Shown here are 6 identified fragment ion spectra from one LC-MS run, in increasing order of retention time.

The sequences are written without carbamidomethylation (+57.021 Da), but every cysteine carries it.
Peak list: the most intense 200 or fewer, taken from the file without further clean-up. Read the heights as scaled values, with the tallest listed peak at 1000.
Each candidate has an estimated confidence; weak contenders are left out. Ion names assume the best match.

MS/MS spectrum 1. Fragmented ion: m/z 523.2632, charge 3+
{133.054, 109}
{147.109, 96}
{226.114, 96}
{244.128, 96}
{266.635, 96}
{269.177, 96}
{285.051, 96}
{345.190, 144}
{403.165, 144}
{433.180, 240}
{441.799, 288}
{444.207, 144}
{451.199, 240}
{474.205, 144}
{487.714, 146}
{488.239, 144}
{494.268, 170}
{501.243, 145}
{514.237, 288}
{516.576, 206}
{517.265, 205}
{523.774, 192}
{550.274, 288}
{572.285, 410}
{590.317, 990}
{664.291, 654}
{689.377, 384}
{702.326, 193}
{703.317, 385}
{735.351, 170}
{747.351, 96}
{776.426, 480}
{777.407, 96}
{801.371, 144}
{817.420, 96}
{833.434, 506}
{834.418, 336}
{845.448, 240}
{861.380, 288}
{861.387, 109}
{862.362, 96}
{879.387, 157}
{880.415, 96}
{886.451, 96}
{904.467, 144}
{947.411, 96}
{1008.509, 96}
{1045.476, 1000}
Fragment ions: 590.317: y5, 689.377: y6, 345.190: y6^2, 776.426: y7, 833.434: y8, 904.467: y9, 451.199: b4, 664.291: b6, 735.351: b7, 879.387: b9, 886.451: y9-18, 501.243: y10-17^2, 433.180: b4-18, 861.387: b9-18, 862.362: b9-17, 702.326: b14-18^2, 517.265: parent-18^3, 244.128: int. GSV, 444.207: int. TVNE
Interpretation: HEPSVNAGSVTVNEK
Match confidence: probable, 90%

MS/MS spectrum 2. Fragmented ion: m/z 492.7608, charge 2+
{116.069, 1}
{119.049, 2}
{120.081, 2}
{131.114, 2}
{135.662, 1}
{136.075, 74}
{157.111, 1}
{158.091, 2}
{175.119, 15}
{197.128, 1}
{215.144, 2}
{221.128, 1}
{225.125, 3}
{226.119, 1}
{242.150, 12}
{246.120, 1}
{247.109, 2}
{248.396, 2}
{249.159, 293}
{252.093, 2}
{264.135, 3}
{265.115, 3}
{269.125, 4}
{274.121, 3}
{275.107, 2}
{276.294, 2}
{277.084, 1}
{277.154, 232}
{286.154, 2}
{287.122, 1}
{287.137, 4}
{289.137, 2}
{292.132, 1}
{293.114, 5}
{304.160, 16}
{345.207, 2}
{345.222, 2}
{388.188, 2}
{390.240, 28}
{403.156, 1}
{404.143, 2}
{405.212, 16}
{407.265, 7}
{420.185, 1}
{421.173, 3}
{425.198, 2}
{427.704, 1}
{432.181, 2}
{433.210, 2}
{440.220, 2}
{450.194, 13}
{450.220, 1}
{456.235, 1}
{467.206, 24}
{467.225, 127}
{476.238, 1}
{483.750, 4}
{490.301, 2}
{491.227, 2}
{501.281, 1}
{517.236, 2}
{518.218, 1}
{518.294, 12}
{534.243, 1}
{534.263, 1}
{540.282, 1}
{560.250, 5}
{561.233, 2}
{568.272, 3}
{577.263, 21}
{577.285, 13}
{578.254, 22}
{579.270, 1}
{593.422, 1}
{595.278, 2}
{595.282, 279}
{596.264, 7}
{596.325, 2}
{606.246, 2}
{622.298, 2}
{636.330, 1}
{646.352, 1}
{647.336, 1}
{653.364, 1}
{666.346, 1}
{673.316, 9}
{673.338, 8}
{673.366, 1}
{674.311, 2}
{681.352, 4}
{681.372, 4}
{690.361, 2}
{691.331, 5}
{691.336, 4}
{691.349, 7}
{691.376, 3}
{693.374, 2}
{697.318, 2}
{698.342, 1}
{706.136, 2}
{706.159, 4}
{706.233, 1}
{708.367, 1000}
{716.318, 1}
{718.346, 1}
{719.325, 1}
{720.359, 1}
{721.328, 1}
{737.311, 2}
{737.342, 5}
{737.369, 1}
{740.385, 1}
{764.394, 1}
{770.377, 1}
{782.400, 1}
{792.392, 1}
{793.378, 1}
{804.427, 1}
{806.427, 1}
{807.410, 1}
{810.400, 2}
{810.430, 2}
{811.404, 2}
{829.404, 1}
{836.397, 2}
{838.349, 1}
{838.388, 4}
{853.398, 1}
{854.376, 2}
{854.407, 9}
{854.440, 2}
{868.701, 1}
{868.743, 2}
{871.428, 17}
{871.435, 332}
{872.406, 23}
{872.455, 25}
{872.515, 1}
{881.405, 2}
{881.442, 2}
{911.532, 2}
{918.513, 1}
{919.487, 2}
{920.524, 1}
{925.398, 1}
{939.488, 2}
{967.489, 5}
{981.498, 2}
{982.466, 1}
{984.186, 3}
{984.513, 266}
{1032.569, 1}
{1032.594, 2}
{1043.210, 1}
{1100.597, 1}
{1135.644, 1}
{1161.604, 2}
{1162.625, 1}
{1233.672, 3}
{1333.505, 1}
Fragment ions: 175.119: y1, 304.160: y2, 467.225: y3, 595.282: y4, 708.367: y5, 871.428: y6, 277.154: b2, 390.240: b3, 518.294: b4, 681.352: b5, 810.400: b6, 158.091: y1-17, 286.154: y2-18, 287.137: y2-17, 450.194: y3-17, 578.254: y4-17, 289.137: y4-18^2, 690.361: y5-18, 691.336: y5-17, 854.407: y6-17, 427.704: y6-17^2, 792.392: b6-18, 793.378: b6-17, 249.159: a2, 490.301: a4, 653.364: a5, 483.750: parent-18^2, 984.513: parent, 242.150: int. LQ, 293.114: int. YE, 405.212: int. YLQ, 421.173: int. QYE, 568.272: int. YLQY, 136.075: immonium Y
Interpretation: IYLQYER
Match confidence: secure, 99%

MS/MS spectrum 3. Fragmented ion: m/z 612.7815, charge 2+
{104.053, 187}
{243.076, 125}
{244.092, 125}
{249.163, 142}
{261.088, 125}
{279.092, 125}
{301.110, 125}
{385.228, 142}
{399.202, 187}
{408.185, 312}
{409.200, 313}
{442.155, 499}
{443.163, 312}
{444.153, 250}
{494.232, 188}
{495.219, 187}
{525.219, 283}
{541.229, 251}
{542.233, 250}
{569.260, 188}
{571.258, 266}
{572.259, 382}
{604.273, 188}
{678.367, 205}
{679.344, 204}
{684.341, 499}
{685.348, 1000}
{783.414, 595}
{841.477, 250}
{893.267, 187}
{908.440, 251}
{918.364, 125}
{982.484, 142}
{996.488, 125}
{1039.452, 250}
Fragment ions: 408.185: y3, 571.258: y4, 684.341: y5, 783.414: y6, 442.155: b4, 541.229: b5, 604.273: parent-17^2
Interpretation: [-17.0265]-QSDQVLYCTK
Match confidence: probable, 90%

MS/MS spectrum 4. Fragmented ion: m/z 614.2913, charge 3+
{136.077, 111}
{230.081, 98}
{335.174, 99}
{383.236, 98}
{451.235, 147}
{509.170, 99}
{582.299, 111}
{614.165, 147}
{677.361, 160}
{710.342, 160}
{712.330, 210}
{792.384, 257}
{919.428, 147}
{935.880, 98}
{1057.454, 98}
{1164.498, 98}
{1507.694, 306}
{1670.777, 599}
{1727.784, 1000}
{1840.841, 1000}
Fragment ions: 677.361: y5, 792.384: y6, 1507.694: y12, 1670.777: y13, 1727.784: y14, 1164.498: b10, 136.077: immonium Y
Interpretation: LGYETDEQLDELCKK
Match confidence: probable, 90%

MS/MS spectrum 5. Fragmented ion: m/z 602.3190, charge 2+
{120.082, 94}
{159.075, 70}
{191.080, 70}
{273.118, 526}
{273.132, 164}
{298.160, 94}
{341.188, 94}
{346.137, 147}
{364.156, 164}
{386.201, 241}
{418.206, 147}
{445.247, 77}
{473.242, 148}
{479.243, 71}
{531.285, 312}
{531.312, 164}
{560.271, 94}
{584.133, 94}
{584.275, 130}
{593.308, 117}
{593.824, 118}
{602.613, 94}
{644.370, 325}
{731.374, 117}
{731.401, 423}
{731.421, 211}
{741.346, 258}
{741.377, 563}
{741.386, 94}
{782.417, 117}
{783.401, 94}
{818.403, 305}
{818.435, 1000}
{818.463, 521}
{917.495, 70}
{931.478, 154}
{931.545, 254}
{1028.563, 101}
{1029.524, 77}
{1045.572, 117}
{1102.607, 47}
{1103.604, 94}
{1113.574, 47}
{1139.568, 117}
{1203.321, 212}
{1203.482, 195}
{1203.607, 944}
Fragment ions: 418.206: y3, 531.285: y4, 644.370: y5, 731.401: y6, 818.435: y7, 1045.572: y9, 1102.607: y10, 159.075: b2, 273.118: b3, 386.201: b4, 473.242: b5, 560.271: b6, 1029.524: b10, 593.308: parent-18^2
Interpretation: TGNLSSLINER
Match confidence: secure, 99%

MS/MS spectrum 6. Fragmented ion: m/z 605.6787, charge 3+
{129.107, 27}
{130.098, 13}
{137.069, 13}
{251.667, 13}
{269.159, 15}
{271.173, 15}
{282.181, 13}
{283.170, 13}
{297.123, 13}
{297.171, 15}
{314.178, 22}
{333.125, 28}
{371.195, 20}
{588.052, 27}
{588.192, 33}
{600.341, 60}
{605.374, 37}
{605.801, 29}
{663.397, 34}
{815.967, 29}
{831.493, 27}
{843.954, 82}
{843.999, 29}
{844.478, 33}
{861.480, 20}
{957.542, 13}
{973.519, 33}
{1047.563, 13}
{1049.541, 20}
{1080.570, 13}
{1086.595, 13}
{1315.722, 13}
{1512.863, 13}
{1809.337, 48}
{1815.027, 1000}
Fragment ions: 843.954: y16^2, 314.178: b4, 973.519: b10, 1086.595: b11, 600.341: b12^2, 1815.027: parent
Interpretation: KGGAIEFAQALIDLGRR
Match confidence: probable, 90%

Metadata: Species: Fasciola hepatica. Recorded for this sample: material: extracellular vesicles from excretory-secretory products; time: adult stage, 5 h culture; extract: gravity flow dialysis isolation. Digestion protease: trypsin.